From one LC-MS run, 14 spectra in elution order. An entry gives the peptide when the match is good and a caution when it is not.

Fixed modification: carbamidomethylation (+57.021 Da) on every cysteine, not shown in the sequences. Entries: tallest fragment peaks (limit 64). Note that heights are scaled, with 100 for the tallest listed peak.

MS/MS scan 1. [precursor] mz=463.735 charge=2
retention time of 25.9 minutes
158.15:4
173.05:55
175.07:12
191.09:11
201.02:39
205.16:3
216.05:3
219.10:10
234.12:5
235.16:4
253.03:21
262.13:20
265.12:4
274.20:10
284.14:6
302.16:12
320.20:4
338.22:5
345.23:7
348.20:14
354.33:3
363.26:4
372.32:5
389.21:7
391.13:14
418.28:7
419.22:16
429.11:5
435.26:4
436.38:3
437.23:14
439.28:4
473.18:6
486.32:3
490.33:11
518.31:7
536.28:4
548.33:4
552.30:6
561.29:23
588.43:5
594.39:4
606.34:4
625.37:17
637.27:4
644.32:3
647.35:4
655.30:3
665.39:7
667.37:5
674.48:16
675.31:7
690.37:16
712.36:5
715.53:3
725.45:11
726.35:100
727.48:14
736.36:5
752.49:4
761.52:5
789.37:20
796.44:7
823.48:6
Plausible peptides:
  TVTYAQ(+0.98)SR	firm
Intensity explained: 51%; Backbone bonds with an ion: 5 of 7; Neutral mass: 925.455 Da; Stretches of unproven order: T1-V2, Y4-A5
Labelled peaks:
y1-NH3+	158.15
a2+	173.05
y1+	175.07
b2+	201.02
y2+	262.13
a3+	274.20
b3-H2O+	284.14
b3+	302.16
y3+	391.13
a4+	437.23
b5-H2O+	518.31
b5+	536.28
y5+	625.37
a6+	637.27
b6-H2O+	647.35
b6+	665.39
y6+	726.35
y6+ 13C	727.48

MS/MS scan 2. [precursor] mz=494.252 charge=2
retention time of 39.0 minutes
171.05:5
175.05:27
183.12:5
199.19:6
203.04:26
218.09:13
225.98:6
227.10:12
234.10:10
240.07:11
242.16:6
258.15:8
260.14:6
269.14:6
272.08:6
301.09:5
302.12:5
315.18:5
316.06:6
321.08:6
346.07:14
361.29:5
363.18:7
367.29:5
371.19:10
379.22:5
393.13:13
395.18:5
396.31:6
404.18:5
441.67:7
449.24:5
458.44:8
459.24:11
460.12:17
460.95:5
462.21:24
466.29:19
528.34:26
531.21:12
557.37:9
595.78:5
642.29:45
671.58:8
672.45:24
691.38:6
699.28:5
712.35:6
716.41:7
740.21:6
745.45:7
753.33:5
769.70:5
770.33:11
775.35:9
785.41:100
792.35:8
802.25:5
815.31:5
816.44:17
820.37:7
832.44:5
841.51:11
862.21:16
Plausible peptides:
  AME(+14.02)NPNVAK	good
Intensity explained: 43%; Backbone bonds with an ion: 5 of 8; Neutral mass: 986.489 Da; Stretches of unproven order: A1-M2, P5-V7
Labelled peaks:
a2+	175.05
b2+	203.04
y2+	218.09
b3+	346.07
y7++	393.13
b4+	460.12
b4+ 13C	460.95
y5+	528.34
y6+	642.29
b7-NH3+	753.33
b7+	770.33
y7+	785.41
b8+	841.51

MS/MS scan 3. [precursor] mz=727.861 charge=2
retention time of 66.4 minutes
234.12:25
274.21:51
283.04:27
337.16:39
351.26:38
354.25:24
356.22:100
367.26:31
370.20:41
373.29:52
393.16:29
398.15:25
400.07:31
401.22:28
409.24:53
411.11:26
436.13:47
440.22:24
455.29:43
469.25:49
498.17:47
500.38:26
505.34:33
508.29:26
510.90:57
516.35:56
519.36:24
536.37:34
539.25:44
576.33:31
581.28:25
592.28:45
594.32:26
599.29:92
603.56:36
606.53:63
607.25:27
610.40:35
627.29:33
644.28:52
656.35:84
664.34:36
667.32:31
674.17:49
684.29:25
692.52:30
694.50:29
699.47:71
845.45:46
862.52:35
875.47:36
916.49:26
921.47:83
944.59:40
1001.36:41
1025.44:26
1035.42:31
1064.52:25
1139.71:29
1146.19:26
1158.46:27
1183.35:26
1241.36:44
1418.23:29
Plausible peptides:
  DQPGLVNQSPEE(+14.02)K	tentative
  DQPGLVNQSPE(+14.02)EK	tentative
Neutral mass: 1453.707 Da
Labelled peaks (top candidate):
b4+	398.15
y4+	516.35
y5+	603.56
y11++	606.53
b6+	610.40
y7+	845.45
y8+	944.59

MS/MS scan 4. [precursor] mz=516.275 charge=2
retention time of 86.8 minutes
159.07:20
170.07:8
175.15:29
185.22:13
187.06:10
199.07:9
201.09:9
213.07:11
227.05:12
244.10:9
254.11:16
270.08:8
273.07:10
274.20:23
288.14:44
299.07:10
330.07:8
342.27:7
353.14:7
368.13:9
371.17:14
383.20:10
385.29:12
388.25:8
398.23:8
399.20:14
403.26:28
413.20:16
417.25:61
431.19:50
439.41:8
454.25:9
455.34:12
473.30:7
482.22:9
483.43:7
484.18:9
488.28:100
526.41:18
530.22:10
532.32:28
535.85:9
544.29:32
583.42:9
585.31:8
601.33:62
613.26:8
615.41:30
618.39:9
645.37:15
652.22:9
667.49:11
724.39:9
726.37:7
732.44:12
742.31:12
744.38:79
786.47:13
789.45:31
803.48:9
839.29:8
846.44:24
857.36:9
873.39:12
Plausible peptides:
  TGEE(+14.02)LAELR	fair
  TGE(+14.02)ELAELR	speculative
Neutral mass: 1030.535 Da
Labelled peaks (top candidate):
b2+	159.07
y1+	175.15
b3-H2O+	270.08
b3+ or y2+	288.14
y3-H2O+	399.20
b4-H2O+	413.20
y3+	417.25
b4+	431.19
y4+	488.28
b5+	544.29
y5+	601.33
b6+	615.41
y6+ or b7+	744.38
b8-H2O+	839.29
b8+	857.36
y7+	873.39

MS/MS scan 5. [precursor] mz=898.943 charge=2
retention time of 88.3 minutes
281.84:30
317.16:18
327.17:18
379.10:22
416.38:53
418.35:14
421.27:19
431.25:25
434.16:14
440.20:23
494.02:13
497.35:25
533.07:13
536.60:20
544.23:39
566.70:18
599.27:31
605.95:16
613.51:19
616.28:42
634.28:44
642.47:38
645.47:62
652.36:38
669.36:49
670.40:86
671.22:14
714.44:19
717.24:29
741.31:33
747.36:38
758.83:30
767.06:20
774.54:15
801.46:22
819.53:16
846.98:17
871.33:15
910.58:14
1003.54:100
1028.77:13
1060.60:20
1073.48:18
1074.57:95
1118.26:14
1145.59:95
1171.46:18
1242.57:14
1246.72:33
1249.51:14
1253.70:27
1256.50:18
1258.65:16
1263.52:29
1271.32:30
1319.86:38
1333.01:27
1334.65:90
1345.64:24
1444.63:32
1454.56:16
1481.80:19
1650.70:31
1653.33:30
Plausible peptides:
  SQTFSTAADNQ(+0.98)TQVGIK	fair
  SQTFSTAADN(+0.98)QTQVGIK	speculative
Neutral mass: 1795.871 Da
Labelled peaks (top candidate):
b3+ or y3+	317.16
y4+	416.38
y5+	544.23
b6-H2O+	634.28
y6+	645.47
b6+	652.36
y14++	741.31
y7+	774.54
y9+	1003.54
y10+	1074.57
y11+	1145.59
y12+	1246.72
b12+	1253.70
b16+	1650.70

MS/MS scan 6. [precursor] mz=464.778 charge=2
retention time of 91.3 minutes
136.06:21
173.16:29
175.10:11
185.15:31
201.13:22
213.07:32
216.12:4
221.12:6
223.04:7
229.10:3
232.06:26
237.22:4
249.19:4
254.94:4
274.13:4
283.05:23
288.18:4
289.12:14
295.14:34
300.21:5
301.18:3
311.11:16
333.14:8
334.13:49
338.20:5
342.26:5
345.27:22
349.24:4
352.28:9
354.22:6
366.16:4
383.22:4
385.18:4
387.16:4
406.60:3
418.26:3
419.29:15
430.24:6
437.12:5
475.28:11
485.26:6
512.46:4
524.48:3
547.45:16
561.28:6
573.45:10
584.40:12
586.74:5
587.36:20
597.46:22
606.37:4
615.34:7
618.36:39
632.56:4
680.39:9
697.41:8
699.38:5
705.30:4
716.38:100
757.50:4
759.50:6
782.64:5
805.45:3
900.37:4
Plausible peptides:
  LVEE(+14.02)VLGR	fair
  LVE(+14.02)EVLGR	speculative
Neutral mass: 927.541 Da
Labelled peaks (top candidate):
y1+	175.10
a2+	185.15
b2+	213.07
y2+	232.06
b3+	342.26
y3+	345.27
b4+	485.26
b5+	584.40
y5+	587.36
b6+	697.41
y6-NH3+	699.38
y6+	716.38

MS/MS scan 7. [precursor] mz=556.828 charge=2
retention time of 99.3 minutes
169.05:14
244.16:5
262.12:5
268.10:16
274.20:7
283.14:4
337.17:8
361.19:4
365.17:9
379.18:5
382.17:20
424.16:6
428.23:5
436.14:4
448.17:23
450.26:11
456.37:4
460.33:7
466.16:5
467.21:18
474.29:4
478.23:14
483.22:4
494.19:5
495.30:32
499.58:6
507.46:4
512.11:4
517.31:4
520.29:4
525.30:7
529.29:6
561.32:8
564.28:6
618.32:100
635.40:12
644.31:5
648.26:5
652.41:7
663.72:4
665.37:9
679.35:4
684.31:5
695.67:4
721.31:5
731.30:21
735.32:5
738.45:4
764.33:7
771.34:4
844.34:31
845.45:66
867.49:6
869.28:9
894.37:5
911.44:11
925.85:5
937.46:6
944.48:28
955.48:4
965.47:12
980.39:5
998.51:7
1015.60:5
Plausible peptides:
  PAVNIGLSVSR	firm
Intensity explained: 58%; Backbone bonds with an ion: 9 of 10; Neutral mass: 1111.641 Da; Stretches of unproven order: S10-R11
Labelled peaks:
b2+	169.05
y2-H2O+	244.16
y2+	262.12
b3+	268.10
y3+	361.19
b4-NH3+	365.17
b4+	382.17
y4+	448.17
b5-NH3+	478.23
b5+	495.30
y5+	561.32
y6+	618.32
b7-NH3+	648.26
b7+	665.37
y7+	731.30
b8-NH3+	735.32
y8+	845.45
y9+	944.48
y10-NH3+	998.51
y10+	1015.60

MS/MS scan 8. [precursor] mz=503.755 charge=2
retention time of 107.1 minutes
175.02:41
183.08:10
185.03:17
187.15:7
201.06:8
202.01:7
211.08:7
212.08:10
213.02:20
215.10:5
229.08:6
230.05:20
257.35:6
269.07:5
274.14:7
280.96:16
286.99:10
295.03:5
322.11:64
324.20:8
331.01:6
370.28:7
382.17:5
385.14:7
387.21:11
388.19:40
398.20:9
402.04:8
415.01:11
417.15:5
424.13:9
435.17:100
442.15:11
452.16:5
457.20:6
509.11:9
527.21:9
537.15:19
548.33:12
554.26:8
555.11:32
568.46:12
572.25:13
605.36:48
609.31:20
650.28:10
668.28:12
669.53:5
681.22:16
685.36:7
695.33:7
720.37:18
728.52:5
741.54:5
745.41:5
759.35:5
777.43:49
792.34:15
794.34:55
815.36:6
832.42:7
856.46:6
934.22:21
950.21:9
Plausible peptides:
  DNGN(+0.98)GLLFR	firm
Intensity explained: 51%; Backbone bonds with an ion: 7 of 8; Source protein: Calpain-like cysteine peptidase, putative (CGC20_38485, E9BBX4); Protein positions: 24-32; Neutral mass: 1005.495 Da; Stretches of unproven order: D1-N2
Labelled peaks:
y1+	175.02
b2-H2O+	212.08
b2-NH3+	213.02
b2+	230.05
b3-H2O+	269.07
b3+	286.99
y2+	322.11
b4-NH3+	385.14
b4+	402.04
y3-H2O+	417.15
y3+	435.17
b5-NH3+	442.15
y4+	548.33
b6-H2O+	554.26
b6+	572.25
y5+	605.36
b7-NH3+	668.28
b7+	685.36
y6+	720.37
y7-H2O+	759.35
y7+	777.43
b8-NH3+	815.36
b8+	832.42

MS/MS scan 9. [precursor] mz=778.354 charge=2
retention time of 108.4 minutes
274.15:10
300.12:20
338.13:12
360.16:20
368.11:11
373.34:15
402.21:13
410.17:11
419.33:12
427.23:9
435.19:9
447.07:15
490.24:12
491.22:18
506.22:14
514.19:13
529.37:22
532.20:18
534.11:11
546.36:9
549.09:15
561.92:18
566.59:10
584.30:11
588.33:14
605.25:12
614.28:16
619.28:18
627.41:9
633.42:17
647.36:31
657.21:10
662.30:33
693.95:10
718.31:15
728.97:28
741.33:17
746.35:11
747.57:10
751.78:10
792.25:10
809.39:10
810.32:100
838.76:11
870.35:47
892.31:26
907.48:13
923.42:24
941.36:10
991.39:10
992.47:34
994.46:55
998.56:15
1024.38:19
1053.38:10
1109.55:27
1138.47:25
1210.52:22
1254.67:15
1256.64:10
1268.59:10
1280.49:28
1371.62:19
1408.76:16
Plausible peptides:
  SPDFDAIYDQQQ(+0.98)K	fair
  SPDFDAIYDQQ(+0.98)QK	speculative
  SPDFDAIYDQ(+0.98)QQK	speculative
Source protein: Alba family protein (CGC20_17395, A0A3Q8I9F4); Protein positions: 92-104; Neutral mass: 1554.693 Da
Labelled peaks (top candidate):
b3+	300.12
b4+	447.07
y4-H2O+	514.19
y4+	532.20
a5+	534.11
a6+	605.25
y5+	647.36
a7+	718.31
b7+	746.35
y6+	810.32
y7+	923.42
y8+	994.46
b9+	1024.38
y9+	1109.55
y10+	1256.64
b11+	1280.49
y11+	1371.62

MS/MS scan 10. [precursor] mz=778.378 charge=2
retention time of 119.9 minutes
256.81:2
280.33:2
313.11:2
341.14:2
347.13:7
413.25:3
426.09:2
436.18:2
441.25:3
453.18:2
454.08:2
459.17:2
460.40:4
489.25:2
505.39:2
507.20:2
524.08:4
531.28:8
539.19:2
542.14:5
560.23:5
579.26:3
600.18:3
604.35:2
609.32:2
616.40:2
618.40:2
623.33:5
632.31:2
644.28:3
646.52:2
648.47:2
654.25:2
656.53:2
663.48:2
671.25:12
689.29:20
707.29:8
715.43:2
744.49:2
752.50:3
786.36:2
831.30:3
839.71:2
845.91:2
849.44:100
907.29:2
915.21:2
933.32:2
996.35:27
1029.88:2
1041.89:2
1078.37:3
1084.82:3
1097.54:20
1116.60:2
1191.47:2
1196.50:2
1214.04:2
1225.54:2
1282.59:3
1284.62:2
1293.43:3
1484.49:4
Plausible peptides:
  ASN(+0.98)GQTFPEYLTAR	good
Intensity explained: 65%; Backbone bonds with an ion: 8 of 13; Neutral mass: 1554.741 Da; Stretches of unproven order: A1-G4, T12-R14
Labelled peaks:
b4-H2O+	313.11
y3+	347.13
b5-H2O+	441.25
b5+	459.17
y4+	460.40
b6-H2O+	542.14
b6+	560.23
y5+	623.33
b7-H2O+	689.29
b7+	707.29
y6+	752.50
b8-H2O+	786.36
y7+	849.44
y8+	996.35
b10-H2O+	1078.37
y9+	1097.54
b11-H2O+	1191.47
y10+	1225.54

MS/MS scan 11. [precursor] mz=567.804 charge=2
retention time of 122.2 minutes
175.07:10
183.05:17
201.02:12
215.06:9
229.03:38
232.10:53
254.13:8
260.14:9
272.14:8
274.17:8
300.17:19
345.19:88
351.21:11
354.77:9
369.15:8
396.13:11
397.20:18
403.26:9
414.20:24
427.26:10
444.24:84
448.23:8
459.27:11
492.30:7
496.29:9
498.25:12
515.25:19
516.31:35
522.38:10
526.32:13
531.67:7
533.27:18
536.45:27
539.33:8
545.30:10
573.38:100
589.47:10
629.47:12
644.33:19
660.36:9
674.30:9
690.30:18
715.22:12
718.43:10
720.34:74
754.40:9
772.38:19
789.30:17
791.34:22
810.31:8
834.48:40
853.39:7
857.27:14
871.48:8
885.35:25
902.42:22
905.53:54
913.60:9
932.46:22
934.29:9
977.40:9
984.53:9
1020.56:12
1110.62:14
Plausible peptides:
  LDANFEVLGR selected as M+1	firm
Intensity explained: 62%; Backbone bonds with an ion: 9 of 9; Neutral mass: 1133.593 Da (M+1 peak); Stretches of unproven order: none
Labelled peaks:
y1+	175.07
a2+	201.02
y2-NH3+	215.06
b2+	229.03
y2+	232.10
a3+	272.14
b3+	300.17
y3+	345.19
b4-H2O+	396.13
b4-NH3+	397.20
b4+	414.20
y4-NH3+	427.26
y4+	444.24
a5+	533.27
y5+	573.38
b6+	690.30
y6+	720.34
b7-NH3+	772.38
b7+	789.30
y7+	834.48
b8-NH3+	885.35
b8+	902.42
y8+	905.53
y9+	1020.56

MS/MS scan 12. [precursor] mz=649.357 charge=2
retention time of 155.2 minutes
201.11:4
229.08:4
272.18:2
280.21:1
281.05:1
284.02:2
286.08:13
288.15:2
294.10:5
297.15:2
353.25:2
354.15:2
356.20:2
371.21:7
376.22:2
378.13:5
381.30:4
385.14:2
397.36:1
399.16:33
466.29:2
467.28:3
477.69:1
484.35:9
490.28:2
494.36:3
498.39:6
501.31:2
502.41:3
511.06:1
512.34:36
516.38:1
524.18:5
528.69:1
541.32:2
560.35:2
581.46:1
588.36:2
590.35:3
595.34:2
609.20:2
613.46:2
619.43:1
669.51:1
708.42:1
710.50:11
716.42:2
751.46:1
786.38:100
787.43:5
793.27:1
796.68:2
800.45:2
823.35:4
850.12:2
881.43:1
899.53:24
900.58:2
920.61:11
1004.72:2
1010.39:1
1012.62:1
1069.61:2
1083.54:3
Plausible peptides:
  DLGLIPEE(+14.02)ELR	tentative
  DLGLIPEEE(+14.02)LR	tentative
  DLGLIPE(+14.02)EELR	speculative
Neutral mass: 1296.699 Da
Labelled peaks (top candidate):
a2+	201.11
b2+	229.08
b3+	286.08
a4+	371.21
b4-H2O+	381.30
b4+	399.16
a5+	484.35
b5-H2O+	494.36
b5+	512.34
y4+	560.35
y6+	786.38
y6+ 13C	787.43
y7+	899.53
y7+ 13C	900.58
y9+	1069.61

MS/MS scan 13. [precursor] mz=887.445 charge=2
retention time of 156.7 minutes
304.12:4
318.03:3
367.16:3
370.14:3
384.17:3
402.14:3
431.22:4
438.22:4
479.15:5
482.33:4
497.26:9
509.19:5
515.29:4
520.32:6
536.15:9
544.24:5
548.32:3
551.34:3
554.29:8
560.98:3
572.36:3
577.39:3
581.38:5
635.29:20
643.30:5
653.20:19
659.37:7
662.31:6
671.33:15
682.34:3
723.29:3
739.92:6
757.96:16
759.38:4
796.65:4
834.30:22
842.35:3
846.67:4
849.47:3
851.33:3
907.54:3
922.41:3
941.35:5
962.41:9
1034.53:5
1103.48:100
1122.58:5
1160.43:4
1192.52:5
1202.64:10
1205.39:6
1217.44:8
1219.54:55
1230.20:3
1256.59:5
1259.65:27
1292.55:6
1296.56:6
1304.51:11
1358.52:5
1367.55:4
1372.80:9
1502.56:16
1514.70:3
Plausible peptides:
  YTAAFPAEGAAFVAQMK selected as M+1	good
Intensity explained: 20%; Backbone bonds with an ion: 6 of 16; Neutral mass: 1772.875 Da (M+1 peak); Stretches of unproven order: Y1-F5, A7-E8, G9-A11, F12-V13, Q15-K17
Labelled peaks:
b3-H2O+	318.03
b5-H2O+	536.15
b5+	554.29
y6+	723.29
b8+	851.33
y9+	922.41
y10-NH3+	1034.53
y11+	1122.58
y12-NH3+	1202.64
y12+	1219.54
b13+	1296.56
b14+	1367.55

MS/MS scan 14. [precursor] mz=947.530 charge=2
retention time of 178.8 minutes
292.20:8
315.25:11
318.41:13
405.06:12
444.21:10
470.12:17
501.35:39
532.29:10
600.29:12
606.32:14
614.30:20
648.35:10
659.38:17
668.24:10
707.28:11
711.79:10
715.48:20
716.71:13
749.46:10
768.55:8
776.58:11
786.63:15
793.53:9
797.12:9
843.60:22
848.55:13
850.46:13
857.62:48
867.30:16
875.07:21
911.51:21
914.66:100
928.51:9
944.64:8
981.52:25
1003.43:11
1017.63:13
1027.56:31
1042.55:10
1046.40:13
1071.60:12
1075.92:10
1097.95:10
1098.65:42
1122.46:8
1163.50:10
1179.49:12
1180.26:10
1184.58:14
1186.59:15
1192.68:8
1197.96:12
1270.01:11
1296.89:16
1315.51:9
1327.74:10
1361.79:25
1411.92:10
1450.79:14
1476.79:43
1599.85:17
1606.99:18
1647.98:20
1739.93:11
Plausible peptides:
  GVNPDE(+14.02)AVALGAATLGGVLR	good
Intensity explained: 40%; Backbone bonds with an ion: 11 of 19; Neutral mass: 1893.045 Da; Stretches of unproven order: G1-D5, E6-A7, G17-R20
Labelled peaks:
y4+	444.21
y5+	501.35
y6+	614.30
y7+	715.48
y8-H2O+ or a8+	768.55
y8+	786.63
b9-NH3+	850.46
y9+	857.62
b9+	867.30
y10+	914.66
y11+	1027.56
y12+	1098.65
b13+	1179.49
y13+	1197.96
y15+	1411.92
b16+	1450.79
b18+ or y17-NH3+	1606.99

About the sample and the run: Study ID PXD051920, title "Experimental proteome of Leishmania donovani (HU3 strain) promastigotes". The sample was obtained from Leishmania donovani. Conditions of this sample: strain: HU3; material: promastigote cells; time: mid-logarithmic growth phase; medium: RPMI with 10% fetal bovine serum and hemin. enzyme=trypsin. The peptides were measured on LTQ Orbitrap Velos. Expect fragment mass errors of up to 0.5 m/z.